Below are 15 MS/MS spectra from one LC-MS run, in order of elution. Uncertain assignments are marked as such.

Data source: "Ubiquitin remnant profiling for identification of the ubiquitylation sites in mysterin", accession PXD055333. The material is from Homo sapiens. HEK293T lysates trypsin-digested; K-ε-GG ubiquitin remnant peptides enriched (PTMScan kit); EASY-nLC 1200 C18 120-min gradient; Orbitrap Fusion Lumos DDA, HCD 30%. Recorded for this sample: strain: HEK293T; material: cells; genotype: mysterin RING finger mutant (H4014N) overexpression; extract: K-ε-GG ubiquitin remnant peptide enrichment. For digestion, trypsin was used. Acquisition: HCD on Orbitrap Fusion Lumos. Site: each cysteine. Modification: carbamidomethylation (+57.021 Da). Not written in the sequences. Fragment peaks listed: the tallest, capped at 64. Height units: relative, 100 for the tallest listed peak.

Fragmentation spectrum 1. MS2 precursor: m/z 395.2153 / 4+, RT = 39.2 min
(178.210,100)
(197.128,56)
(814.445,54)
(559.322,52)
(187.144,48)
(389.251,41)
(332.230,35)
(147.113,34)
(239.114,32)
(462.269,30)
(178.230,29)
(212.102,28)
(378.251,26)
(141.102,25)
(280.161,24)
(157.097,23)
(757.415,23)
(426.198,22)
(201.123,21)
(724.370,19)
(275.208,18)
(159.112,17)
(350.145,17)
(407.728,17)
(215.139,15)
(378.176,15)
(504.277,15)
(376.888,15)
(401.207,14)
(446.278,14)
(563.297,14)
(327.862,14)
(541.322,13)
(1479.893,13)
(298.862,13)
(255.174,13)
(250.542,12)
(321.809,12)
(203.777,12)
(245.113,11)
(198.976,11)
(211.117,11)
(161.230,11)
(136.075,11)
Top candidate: GVQLQTHPNVDK[GG]K (prob. 85%); or anything else (prob. 15%)
Mods: a diglycine remnant of ubiquitin on K12; Backbone bonds with an ion: 5 of 12; Source protein: Coatomer subunit delta (ARCN1, P48444)
Annotation: 147.113 y1 | 157.097 b2 | 389.251 y2 | 407.728 y6^2 | 504.277 y3 | 814.445 y6

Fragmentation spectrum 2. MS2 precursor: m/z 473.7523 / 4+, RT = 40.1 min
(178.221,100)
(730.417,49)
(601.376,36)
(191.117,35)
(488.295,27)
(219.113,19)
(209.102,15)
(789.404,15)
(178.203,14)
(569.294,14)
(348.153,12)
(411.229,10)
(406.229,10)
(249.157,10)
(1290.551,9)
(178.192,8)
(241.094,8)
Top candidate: HAVSEGTKAVTK[GG]YTSAK (prob. 40%); or HAVSEGTK[GG]AVTKYTSAK (prob. 20%); or anything else (prob. 40%)
Annotation (best match): 209.102 b2 | 406.229 y4 | 569.294 y5

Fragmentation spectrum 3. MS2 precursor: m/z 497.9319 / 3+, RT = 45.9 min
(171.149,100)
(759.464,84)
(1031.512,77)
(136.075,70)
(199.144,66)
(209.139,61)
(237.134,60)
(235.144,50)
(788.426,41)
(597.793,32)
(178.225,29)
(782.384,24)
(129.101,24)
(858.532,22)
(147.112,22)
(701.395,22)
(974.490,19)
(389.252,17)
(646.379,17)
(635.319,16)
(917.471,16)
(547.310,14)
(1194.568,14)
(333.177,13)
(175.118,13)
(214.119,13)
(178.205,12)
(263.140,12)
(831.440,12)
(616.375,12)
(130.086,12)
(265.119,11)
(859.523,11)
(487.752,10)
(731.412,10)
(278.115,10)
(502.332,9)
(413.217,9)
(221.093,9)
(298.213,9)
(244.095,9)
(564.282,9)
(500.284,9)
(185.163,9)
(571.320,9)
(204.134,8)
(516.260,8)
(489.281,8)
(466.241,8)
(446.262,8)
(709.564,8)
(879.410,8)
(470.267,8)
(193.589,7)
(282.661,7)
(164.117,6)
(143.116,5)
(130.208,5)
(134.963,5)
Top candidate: VVVYGGEGDNLK[GG]K (prob. 99%)
Mods: a diglycine remnant of ubiquitin on K12; Backbone bonds with an ion: 11 of 12; Source protein: E3 ubiquitin-protein ligase HECTD3 (HECTD3, Q5T447)
Annotation: 129.101 y1-H2O | 130.086 y1-NH3 | 136.075 immonium Y | 147.112 y1 | 171.149 a2 | 199.144 b2 | 221.093 internal YG | 235.144 internal VY-CO | 244.095 internal GGE | 263.140 internal VY | 278.115 internal YGG | 298.213 b3 | 389.252 y2 | 487.752 y8^2 | 500.284 b5-H2O | 502.332 y3 | 516.260 y9^2 | 597.793 y10^2 | 616.375 y4 | 731.412 y5 | 788.426 y6 | 917.471 y7 | 974.490 y8 | 1031.512 y9 | 1194.568 y10

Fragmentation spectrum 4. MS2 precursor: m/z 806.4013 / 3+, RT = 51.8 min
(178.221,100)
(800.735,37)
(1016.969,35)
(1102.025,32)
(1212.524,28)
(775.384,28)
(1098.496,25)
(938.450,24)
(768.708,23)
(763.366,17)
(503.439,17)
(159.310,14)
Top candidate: LTGIK[GG]HELQANCYEEVKDR (prob. 90%)
Mods: a diglycine remnant of ubiquitin on K5; Backbone bonds with an ion: 5 of 18; Source protein: Cofilin-1 (CFL1, P23528)
Annotation: 775.384 y6 | 938.450 y7 | 1016.969 y15^2 | 1102.025 y17^2 | 1212.524 y9

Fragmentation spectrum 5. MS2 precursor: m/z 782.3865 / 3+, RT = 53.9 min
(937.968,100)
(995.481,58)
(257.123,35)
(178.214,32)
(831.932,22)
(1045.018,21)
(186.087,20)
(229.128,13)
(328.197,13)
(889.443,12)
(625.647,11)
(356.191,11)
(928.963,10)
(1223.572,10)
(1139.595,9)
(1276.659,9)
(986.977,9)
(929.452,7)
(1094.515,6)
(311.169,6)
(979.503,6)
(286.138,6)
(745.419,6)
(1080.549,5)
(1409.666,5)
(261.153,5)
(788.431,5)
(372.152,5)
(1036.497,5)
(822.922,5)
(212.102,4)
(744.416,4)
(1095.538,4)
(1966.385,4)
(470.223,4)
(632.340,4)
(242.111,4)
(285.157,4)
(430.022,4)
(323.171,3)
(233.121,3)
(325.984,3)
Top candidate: GGAAVDPDSGLEHSAHVLEK[GG]GGK (prob. 70%); or GGAAVDPDSGLEHSAHVLEKGGK[GG] (prob. 30%)
Source protein: Poly [ADP-ribose] polymerase 1 (PARP1, P09874)
Annotation (best match): 186.087 b3 | 229.128 a4 | 257.123 b4 | 261.153 y3 | 286.138 internal AVD | 328.197 a5 | 356.191 b5 | 470.223 internal PDSGL | 632.340 y5 | 745.419 y6 | 822.922 y15-H2O^2 | 831.932 y15^2 | 889.443 y16^2 | 928.963 y17-H2O^2 | 929.452 y17-NH3^2 | 937.968 y17^2 | 986.977 y18-NH3^2 | 995.481 y18^2 | 1036.497 y19-NH3^2 | 1045.018 y19^2 | 1080.549 y20^2 | 1139.595 y10 | 1276.659 y11

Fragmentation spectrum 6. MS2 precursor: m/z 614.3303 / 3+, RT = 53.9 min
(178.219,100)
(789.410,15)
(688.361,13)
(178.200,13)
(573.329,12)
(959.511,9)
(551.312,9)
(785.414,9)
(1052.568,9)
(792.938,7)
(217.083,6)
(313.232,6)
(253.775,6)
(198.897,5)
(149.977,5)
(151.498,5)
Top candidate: K[GG]GEKDIPGLTDTTVPR (prob. 45%); or KGEK[GG]DIPGLTDTTVPR (prob. 45%)
Source protein: Small ribosomal subunit protein eS6 (RPS6, P62753)
Annotation (best match): 573.329 y5 | 688.361 y6 | 785.414 b6 | 789.410 y7 | 959.511 y9 | 1052.568 b9

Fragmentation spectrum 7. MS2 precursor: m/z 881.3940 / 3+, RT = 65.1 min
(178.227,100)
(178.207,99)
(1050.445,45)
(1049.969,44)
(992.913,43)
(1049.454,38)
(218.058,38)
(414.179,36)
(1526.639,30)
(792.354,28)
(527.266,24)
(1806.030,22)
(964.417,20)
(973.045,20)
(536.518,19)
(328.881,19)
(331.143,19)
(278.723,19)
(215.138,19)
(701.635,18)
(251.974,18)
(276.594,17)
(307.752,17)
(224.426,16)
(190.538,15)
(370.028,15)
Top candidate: GCITIIGGGDTATCCAK[GG]WNTEDK (prob. 85%); or GCITIIGGGDTATCCAKWNTEDK[GG] (prob. 5%)
Mods: a diglycine remnant of ubiquitin on K17; Backbone bonds with an ion: 6 of 22; Source protein: Phosphoglycerate kinase 1 (PGK1, P00558)
Annotation (best match): 218.058 b2 | 331.143 b3 | 414.179 b4-H2O | 527.266 b5-H2O | 792.354 y6 | 992.913 y17^2 | 1049.454 y18^2 | 1526.639 y11

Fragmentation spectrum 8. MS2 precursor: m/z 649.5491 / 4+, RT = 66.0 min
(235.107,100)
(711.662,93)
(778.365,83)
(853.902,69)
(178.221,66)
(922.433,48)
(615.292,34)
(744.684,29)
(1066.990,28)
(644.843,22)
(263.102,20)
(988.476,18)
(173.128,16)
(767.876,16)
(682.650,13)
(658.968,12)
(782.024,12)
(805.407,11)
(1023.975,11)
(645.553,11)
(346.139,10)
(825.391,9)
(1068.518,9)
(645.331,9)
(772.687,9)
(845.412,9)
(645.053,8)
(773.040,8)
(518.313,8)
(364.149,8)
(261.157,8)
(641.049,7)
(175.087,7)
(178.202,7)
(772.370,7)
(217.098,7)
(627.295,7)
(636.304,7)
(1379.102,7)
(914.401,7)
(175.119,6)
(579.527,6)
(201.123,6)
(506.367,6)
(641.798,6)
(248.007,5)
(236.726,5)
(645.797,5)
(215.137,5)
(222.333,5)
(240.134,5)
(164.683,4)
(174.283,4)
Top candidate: DFTVSAMHGDMDQK[GG]ERDVIMR (prob. 99%)
Mods: a diglycine remnant of ubiquitin on K14; Backbone bonds with an ion: 12 of 20; Source protein: Eukaryotic initiation factor 4A-I (EIF4A1, P60842)
Annotation: 173.128 internal TV-CO | 175.119 y1 | 201.123 internal TV | 235.107 a2 | 263.102 b2 | 346.139 b3-H2O | 364.149 b3 | 518.313 y4 | 615.292 y14^3 | 644.843 y9^2 | 645.053 parent-H2O^4 | 658.968 y15^3 | 682.650 y16^3 | 711.662 y17^3 | 744.684 y18^3 | 767.876 y11^2 | 778.365 y19^3 | 825.391 y12^2 | 853.902 y13^2 | 922.433 y14^2 | 1066.990 y17^2

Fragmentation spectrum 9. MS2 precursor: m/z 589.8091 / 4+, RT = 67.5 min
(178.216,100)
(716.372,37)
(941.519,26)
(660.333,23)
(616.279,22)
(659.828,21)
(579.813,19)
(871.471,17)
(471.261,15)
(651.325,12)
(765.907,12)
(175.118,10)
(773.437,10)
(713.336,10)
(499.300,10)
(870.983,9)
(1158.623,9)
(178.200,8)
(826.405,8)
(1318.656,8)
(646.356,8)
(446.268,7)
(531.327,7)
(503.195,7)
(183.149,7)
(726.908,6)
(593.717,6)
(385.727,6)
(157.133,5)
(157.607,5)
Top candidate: VCENIPIVLCGNK[GG]VDIKDR (prob. 98%)
Mods: a diglycine remnant of ubiquitin on K13; Backbone bonds with an ion: 10 of 18; Source protein: GTP-binding nuclear protein Ran (RAN, P62826)
Annotation: 175.118 y1 | 503.195 b4 | 531.327 y4 | 579.813 y9^2 | 616.279 b5 | 646.356 y5 | 651.325 y10-NH3^2 | 659.828 y10^2 | 660.333 y10^2 13C | 713.336 b6 | 716.372 y11^2 | 765.907 y12^2 | 826.405 b7 | 870.983 y14^2 | 1158.623 y9 | 1318.656 y10

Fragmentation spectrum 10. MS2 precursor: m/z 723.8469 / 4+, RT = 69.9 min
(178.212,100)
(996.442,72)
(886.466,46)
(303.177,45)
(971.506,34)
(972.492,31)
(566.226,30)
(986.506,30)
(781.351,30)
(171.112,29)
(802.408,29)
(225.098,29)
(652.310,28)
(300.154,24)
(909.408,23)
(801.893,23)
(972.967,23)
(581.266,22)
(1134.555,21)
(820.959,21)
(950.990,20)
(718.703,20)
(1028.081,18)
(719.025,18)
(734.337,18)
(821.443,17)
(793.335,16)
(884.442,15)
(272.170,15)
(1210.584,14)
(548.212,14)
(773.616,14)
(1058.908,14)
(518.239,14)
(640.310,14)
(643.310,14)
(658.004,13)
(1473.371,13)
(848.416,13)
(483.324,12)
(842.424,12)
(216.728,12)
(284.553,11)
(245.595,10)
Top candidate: LGEYEDVSRVEK[GG]YTISQEAYDQR (prob. 90%)
Mods: a diglycine remnant of ubiquitin on K12; Backbone bonds with an ion: 9 of 22; Source protein: Tubulin-folding cofactor B (TBCB, Q99426)
Annotation: 171.112 b2 | 300.154 b3 | 303.177 y2 | 581.266 y4 | 652.310 y5 | 781.351 y6 | 909.408 y7 | 996.442 y8 | 1210.584 y10

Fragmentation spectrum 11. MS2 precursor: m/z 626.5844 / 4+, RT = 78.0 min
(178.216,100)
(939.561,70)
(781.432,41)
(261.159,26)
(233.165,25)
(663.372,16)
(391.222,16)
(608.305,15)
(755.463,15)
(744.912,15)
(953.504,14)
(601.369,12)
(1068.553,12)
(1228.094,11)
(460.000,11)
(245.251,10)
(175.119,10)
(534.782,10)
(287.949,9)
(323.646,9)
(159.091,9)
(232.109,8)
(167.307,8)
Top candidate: LVK[GG]GMNFSVVVFDTAPTGHTLR (prob. 60%); or anything else (prob. 40%)
Annotation: 175.119 y1 | 391.222 y7^2 | 534.782 y10^2 | 608.305 y11^2 | 781.432 y7 | 953.504 y9 | 1068.553 y10

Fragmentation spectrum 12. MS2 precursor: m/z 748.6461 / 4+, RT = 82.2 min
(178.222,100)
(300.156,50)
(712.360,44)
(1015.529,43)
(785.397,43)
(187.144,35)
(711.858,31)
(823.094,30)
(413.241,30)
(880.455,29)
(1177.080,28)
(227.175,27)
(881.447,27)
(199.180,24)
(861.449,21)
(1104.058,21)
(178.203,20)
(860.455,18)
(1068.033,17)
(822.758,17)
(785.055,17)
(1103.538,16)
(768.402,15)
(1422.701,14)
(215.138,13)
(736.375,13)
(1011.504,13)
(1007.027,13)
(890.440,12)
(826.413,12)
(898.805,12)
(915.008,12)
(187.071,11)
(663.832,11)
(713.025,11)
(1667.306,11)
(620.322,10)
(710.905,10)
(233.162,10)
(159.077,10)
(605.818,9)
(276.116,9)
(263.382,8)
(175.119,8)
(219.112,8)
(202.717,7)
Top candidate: DAIILIFANK[GG]QDLPDAMKPHEIQEK (prob. 90%)
Mods: a diglycine remnant of ubiquitin on K10; Backbone bonds with an ion: 11 of 24; Source protein: ADP-ribosylation factor 6 (ARF6, P62330)
Annotation: 159.077 a2 | 187.071 b2 | 300.156 b3 | 413.241 b4 | 605.818 y10^2 | 711.858 y12^2 | 712.360 y17^3 | 768.402 y13^2 | 785.055 y19^3 | 822.758 y20^3 | 823.094 y20^3 13C | 860.455 y21^3 | 880.455 y7 | 1068.033 y17^2 | 1103.538 y18^2 | 1177.080 y19^2 | 1422.701 y12

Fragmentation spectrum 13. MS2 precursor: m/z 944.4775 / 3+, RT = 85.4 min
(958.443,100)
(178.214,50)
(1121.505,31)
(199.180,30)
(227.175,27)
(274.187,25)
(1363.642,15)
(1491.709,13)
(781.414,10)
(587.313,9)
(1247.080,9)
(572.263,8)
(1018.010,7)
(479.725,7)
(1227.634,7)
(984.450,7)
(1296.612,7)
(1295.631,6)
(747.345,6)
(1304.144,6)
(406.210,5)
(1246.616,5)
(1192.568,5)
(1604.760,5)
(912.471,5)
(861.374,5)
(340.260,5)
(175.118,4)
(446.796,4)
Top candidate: LLLDNTQIMNALQK[GG]YPNCPTDVR (prob. 99%)
Mods: a diglycine remnant of ubiquitin on K14; Backbone bonds with an ion: 12 of 22; Source protein: Origin recognition complex subunit 4 (ORC4, O43929)
Annotation: 175.118 y1 | 199.180 a2 | 227.175 b2 | 274.187 y2 | 340.260 b3 | 406.210 internal K[GG]Y | 479.725 y8^2 | 587.313 y5 | 747.345 y6 | 781.414 b7-NH3 | 861.374 y7 | 958.443 y8 | 1121.505 y9 | 1227.634 b11 | 1363.642 y10 | 1491.709 y11 | 1604.760 y12

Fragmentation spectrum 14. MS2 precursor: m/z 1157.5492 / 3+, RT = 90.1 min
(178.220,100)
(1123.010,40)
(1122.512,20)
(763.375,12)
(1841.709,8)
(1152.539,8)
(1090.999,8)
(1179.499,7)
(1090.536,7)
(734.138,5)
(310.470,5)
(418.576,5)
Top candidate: LMDLDVEQLGIPEQEYSCVVK[GG]M[Oxidation]PSGEFAR (prob. 60%); or anything else (prob. 40%)
Annotation: 763.375 y7 | 1122.512 y18^2 | 1123.010 y18^2 13C | 1152.539 y9

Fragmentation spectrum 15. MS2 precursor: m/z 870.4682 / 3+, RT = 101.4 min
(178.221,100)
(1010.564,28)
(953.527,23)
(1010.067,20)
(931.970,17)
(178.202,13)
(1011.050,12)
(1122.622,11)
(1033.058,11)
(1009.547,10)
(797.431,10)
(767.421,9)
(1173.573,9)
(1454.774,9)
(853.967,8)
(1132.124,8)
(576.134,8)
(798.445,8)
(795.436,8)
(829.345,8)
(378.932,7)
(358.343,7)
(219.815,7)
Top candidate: SSSSK[GG]LAQLTLEQILEHLDNLR (prob. 90%)
Mods: a diglycine remnant of ubiquitin on K5; Backbone bonds with an ion: 7 of 21; Source protein: Integrator complex subunit 3 (INTS3, Q68E01)
Annotation: 767.421 y6 | 797.431 y13^2 | 853.967 y14^2 | 953.527 y16^2 | 1009.547 y8 | 1010.067 y17^2 | 1010.564 y17^2 13C | 1122.622 y9